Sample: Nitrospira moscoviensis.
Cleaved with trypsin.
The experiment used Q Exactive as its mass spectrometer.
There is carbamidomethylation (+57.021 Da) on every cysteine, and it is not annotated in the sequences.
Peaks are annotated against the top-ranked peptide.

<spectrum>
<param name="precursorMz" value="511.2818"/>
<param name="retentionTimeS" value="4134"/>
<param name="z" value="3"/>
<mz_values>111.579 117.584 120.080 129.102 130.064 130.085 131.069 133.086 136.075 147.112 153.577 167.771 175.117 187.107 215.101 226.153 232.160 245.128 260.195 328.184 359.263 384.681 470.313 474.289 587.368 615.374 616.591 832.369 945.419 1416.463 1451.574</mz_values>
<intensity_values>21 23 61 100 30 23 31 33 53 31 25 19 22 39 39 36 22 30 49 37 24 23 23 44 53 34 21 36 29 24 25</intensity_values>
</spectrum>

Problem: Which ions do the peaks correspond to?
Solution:
147.112 → y1 +K
260.195 → y2 +I
359.263 → y3 +V
474.289 → y4 +D
587.368 → y5 +L
226.153 → b2 +KP
832.369 → b7
129.102 → y1-H2O
130.085 → y1-NH3
328.184 → internal-LDV
120.080 → imm. F

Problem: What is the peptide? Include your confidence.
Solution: KPFQSEDLLDVIK
Posterior probability: 0.99
Runners-up: none found